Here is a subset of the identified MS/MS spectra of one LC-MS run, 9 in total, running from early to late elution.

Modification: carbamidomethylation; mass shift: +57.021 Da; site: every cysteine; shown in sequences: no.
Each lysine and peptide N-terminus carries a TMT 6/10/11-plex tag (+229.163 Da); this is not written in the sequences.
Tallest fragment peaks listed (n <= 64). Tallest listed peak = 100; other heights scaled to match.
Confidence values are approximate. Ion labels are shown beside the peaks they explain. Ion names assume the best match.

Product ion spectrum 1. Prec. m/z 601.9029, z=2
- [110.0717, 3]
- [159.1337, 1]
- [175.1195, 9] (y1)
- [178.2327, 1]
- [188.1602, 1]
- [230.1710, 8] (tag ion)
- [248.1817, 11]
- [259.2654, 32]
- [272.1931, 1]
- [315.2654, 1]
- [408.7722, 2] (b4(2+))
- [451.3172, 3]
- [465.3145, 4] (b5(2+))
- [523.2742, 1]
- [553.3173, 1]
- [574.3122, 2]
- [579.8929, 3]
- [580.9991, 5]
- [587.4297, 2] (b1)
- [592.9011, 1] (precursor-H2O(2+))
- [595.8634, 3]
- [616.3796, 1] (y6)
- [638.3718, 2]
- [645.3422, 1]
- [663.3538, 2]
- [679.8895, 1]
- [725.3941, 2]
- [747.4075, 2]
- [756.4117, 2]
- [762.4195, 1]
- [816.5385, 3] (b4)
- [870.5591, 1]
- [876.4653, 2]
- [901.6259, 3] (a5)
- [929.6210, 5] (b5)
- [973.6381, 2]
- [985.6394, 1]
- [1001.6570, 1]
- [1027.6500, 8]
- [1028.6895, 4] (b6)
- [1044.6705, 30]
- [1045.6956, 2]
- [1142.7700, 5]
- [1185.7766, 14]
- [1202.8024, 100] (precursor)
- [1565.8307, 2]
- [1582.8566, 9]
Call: KATGIVR (probable, 90%)
Cleavages seen: 4 of 6
Observed mass: 1201.791 Da
Order taken from the database: A2-G4

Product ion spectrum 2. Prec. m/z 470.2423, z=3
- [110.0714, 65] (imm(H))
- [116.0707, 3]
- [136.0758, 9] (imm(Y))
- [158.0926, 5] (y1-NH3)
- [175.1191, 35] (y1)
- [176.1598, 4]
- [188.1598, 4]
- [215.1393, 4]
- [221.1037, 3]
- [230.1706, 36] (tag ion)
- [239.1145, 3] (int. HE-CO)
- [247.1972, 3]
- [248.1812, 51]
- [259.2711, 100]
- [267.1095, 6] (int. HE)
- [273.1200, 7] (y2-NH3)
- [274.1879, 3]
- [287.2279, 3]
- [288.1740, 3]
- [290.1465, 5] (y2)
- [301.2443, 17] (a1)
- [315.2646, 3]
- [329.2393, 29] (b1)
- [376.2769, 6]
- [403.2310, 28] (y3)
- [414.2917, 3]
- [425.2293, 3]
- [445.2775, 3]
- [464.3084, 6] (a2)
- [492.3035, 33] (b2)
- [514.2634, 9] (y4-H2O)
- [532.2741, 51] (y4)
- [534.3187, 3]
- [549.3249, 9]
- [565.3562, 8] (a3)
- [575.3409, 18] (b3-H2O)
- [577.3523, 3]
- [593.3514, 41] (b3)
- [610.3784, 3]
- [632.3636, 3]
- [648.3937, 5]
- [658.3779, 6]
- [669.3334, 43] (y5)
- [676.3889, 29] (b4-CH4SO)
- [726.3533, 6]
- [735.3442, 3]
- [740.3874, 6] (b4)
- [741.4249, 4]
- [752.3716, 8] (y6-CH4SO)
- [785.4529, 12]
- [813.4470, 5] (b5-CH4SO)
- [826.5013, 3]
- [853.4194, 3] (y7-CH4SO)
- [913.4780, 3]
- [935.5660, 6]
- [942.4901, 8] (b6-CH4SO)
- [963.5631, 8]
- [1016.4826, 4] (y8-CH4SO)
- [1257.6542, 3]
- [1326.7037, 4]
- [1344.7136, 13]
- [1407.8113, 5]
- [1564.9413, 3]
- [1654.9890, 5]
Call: VYTM(ox)HEIDR (secure, 99%)
Cleavages seen: 8 of 8
Observed mass: 1407.705 Da
Order taken from the database: none

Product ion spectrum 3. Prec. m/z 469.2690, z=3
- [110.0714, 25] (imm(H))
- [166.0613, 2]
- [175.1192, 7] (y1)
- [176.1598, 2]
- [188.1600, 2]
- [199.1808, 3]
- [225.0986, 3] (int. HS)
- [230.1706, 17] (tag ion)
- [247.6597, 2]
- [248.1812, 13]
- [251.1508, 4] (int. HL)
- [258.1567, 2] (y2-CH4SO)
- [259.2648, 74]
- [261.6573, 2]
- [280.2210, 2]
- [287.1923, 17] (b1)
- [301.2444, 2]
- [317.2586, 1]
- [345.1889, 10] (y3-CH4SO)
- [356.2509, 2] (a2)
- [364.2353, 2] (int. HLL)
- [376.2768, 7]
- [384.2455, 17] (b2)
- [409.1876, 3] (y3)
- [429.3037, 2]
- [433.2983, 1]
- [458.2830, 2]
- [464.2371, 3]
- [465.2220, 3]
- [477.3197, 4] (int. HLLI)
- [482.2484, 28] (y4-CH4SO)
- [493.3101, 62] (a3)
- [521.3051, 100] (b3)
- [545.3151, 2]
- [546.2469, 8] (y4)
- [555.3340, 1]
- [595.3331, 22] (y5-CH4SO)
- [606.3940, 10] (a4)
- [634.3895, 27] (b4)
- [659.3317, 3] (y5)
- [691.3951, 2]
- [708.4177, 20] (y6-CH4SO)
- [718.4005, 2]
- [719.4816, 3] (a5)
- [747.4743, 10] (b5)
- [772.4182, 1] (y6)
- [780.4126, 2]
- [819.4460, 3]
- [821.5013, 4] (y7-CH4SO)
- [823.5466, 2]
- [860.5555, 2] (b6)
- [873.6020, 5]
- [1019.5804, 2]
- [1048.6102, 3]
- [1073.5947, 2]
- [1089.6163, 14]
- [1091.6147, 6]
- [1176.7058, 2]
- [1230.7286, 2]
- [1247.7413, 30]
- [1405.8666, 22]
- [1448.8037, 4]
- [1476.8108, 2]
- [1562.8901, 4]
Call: GPHLLIHSM(ox)R (secure, 99%)
Cleavages seen: 8 of 9
Observed mass: 1404.785 Da
Order taken from the database: S8-M9

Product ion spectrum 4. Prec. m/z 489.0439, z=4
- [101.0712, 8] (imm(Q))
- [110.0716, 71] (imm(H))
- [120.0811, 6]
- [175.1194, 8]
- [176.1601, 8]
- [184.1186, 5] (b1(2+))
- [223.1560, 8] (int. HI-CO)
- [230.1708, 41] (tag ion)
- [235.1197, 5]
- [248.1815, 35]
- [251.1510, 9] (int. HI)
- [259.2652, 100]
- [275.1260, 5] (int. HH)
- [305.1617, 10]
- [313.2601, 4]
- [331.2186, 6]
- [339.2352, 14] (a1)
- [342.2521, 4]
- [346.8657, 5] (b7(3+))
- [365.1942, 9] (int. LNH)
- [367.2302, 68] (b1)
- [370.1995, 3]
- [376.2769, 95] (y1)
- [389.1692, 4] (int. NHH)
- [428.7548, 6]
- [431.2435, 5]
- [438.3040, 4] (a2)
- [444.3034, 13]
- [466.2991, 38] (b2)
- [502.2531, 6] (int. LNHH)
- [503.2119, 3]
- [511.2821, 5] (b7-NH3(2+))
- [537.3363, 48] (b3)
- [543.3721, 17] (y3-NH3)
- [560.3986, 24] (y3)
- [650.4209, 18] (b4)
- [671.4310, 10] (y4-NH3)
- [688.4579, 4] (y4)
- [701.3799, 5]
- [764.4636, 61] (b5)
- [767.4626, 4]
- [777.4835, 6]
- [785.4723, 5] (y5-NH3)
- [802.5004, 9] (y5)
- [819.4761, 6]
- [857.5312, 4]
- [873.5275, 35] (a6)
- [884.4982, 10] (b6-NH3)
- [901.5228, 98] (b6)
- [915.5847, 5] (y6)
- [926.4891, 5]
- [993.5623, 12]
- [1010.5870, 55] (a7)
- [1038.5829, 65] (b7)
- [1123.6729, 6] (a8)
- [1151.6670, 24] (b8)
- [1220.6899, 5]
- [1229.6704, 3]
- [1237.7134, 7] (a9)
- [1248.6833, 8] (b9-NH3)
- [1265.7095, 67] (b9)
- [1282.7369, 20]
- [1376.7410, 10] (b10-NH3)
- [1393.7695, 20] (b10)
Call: HVALNHHINQALK (secure, 99%)
Cleavages seen: 11 of 12
Observed mass: 1952.146 Da
Order taken from the database: A11-L12

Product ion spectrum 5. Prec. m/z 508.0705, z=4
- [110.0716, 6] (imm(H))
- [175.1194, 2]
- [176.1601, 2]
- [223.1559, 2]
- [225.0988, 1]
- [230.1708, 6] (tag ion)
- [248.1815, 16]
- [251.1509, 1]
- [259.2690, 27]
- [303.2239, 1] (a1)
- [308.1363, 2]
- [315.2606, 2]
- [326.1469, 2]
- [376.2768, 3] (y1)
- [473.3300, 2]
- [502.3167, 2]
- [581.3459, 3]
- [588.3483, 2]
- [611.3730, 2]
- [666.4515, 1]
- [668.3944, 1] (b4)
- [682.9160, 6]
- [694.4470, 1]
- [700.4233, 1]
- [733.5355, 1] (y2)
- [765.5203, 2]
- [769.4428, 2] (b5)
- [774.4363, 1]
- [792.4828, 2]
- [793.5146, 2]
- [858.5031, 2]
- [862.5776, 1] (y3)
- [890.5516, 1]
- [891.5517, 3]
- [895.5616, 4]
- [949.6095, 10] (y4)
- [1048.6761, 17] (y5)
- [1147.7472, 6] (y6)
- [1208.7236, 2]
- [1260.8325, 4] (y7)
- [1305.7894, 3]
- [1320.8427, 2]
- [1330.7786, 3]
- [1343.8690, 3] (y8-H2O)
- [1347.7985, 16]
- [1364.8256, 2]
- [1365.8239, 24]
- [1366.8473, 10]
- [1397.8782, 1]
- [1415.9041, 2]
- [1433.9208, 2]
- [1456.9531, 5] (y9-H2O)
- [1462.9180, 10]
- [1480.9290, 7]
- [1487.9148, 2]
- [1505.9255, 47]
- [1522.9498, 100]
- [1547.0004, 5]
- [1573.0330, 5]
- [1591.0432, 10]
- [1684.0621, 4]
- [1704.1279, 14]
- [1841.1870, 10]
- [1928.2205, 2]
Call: TSHITIVVSEKK (probable, 90%)
Cleavages seen: 8 of 11
Observed mass: 2028.253 Da
Order taken from the database: T1-I4

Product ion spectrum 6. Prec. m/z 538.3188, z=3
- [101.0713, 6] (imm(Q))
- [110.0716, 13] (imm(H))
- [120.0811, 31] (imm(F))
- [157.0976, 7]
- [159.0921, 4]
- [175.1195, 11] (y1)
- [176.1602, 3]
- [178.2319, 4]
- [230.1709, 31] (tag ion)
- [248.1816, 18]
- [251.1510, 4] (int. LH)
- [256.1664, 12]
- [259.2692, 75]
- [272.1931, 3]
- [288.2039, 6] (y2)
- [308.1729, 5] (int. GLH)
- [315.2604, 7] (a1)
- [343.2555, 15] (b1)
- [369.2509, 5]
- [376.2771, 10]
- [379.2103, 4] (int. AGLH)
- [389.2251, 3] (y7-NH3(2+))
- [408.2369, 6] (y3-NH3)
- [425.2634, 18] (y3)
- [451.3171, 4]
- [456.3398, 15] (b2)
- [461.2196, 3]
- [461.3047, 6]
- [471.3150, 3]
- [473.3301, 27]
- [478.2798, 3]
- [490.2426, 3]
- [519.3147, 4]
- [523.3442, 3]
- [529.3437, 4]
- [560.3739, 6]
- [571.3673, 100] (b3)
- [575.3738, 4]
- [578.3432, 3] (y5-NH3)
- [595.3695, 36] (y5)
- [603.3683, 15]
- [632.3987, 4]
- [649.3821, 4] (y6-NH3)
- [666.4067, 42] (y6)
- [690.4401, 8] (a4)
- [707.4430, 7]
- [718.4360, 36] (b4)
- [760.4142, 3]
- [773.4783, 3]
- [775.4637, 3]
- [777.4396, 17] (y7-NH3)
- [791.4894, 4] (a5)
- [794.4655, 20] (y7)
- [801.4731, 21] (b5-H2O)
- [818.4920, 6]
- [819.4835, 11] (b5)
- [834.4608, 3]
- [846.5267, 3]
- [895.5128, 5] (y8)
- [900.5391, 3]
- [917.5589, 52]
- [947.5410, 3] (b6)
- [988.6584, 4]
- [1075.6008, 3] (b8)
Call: LIDFTQAGLHLR (secure, 99%)
Cleavages seen: 11 of 11
Observed mass: 1611.935 Da
Order taken from the database: none

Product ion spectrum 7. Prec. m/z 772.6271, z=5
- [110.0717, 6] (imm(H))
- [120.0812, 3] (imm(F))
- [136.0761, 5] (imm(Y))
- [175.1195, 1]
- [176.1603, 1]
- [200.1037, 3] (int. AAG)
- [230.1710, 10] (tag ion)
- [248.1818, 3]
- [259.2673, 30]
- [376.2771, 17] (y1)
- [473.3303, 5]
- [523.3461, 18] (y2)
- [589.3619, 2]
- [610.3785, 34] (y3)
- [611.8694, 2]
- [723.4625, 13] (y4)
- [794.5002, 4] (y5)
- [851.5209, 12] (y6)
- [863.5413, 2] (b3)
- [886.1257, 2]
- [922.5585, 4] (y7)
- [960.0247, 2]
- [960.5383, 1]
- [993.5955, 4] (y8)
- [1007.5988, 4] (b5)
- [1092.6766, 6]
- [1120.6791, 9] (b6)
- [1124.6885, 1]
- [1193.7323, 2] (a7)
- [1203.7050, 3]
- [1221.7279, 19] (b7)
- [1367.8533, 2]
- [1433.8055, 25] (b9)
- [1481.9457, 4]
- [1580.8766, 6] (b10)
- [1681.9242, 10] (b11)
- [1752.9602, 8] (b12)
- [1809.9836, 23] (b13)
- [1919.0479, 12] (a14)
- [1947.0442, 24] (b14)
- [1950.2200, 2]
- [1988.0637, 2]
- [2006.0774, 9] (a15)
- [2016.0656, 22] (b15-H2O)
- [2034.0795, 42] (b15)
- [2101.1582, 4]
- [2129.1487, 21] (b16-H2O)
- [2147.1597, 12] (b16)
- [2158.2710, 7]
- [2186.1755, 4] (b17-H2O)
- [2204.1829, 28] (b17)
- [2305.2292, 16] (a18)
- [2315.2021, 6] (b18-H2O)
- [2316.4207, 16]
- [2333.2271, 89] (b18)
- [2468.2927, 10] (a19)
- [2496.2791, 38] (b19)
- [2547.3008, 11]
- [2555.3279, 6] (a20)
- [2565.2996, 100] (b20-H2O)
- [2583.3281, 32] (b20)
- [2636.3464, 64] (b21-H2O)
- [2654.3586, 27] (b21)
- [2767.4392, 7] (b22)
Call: FKESGITPDFTAGHSLGEYSALVAAGALSFK (secure, 99%)
Cleavages seen: 26 of 30
Observed mass: 3858.099 Da
Order taken from the database: F1-E3, S4-G5, P8-D9

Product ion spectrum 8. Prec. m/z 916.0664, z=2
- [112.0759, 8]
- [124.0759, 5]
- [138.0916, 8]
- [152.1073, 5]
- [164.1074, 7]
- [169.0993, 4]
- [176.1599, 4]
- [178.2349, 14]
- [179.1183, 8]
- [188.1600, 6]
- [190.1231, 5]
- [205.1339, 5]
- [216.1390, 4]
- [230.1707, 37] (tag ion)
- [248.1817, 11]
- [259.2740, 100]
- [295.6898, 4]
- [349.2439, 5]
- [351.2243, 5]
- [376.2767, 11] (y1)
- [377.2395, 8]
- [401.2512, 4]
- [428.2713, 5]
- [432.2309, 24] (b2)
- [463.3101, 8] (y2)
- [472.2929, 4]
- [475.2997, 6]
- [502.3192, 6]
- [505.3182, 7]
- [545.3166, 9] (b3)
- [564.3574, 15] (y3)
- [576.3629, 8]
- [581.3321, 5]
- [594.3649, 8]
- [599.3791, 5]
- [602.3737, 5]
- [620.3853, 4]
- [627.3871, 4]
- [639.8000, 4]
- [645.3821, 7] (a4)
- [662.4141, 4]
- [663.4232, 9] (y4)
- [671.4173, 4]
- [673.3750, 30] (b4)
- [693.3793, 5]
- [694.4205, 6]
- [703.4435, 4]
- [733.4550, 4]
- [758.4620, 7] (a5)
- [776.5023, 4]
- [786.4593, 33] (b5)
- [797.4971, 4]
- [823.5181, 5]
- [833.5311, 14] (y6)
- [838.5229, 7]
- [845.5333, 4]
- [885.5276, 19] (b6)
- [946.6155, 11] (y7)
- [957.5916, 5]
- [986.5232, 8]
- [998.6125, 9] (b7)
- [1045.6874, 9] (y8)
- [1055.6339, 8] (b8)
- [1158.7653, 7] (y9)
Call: SDLQLVLGLVTSK (secure, 99%)
Cleavages seen: 11 of 12
Observed mass: 1830.118 Da
Order taken from the database: S1-D2

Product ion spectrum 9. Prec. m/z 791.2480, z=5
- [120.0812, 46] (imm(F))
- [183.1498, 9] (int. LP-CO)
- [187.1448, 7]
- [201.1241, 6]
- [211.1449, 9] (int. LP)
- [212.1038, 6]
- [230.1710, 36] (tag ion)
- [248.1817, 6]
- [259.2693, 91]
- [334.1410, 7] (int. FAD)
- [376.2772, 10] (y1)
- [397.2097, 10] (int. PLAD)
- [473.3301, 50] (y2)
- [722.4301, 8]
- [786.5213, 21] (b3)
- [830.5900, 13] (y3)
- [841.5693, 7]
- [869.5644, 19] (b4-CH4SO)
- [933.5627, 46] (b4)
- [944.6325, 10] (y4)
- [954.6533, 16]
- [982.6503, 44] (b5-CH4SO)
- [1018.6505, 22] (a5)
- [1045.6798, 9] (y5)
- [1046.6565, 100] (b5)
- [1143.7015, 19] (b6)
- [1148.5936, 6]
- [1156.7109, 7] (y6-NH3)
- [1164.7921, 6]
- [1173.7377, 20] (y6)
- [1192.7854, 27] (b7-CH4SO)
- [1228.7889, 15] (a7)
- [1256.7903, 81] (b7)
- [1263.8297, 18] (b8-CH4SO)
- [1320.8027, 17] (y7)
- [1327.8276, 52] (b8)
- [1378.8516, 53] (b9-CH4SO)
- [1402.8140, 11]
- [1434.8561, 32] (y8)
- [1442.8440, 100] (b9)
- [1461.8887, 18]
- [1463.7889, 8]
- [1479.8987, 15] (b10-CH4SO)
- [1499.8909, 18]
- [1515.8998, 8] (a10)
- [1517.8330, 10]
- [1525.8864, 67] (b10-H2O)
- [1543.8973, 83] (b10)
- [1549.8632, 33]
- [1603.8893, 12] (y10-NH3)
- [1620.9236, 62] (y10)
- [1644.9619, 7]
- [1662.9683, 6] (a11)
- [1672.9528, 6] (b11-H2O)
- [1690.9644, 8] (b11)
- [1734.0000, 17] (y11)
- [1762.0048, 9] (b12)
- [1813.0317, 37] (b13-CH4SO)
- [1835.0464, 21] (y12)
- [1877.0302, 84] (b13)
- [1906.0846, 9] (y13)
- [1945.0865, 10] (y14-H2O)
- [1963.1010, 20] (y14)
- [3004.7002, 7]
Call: KAQM(ox)LPLADTFADIGATIADNFQTNKPK (secure, 99%)
Cleavages seen: 24 of 27
Observed mass: 3951.204 Da
Order taken from the database: K1-Q3, A19-D20

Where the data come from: Species: Bacillus subtilis PY79. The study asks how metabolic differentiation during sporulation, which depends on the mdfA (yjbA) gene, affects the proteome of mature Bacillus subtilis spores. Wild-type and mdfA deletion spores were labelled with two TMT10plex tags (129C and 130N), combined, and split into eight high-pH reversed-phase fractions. Recorded for this sample: strain: PY79; material: mature spores; extract: high pH reversed-phase peptide fraction; fraction: 7. Protein cleavage by trypsin. Data acquired on Orbitrap Fusion.